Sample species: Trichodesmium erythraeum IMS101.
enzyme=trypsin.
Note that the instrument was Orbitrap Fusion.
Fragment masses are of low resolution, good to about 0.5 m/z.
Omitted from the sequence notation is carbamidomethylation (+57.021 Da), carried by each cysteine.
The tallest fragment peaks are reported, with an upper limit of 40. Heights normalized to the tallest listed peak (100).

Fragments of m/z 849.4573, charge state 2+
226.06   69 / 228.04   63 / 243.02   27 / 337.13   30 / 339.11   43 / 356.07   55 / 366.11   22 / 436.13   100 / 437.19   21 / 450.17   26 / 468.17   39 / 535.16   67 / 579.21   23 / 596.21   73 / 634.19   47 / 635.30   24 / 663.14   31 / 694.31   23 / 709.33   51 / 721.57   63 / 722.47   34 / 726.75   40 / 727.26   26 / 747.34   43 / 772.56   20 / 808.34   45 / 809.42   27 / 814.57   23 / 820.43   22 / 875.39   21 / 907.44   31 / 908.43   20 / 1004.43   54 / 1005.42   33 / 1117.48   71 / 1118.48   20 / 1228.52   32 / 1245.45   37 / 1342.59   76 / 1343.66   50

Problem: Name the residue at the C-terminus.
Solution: Residue: lysine (K).

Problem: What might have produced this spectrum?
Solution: INQPQIEQIVVSSDK, very high, 99%

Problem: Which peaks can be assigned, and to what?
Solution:
y4	436.13
y5	535.16
y6	634.19
y7	747.34
y8	875.39
y9	1004.43
y10	1117.48
y11	1245.45
y12	1342.59
b2	228.04
b3	356.07
b6	694.31
b3-NH3	339.11
y13-H2O^2+ or y13-NH3^2+	727.26
y4 13C	437.19
y6 13C	635.30
y9 13C	1005.42
y10 13C	1118.48
y12 13C	1343.66

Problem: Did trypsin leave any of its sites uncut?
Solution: None.

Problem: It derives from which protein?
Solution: glutamate synthase (ferredoxin) (Tery_0466, Q119A1), residues 144 to 158.

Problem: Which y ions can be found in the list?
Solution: y4, y5, y6, y7, y8, y9, y10, y11 and y12.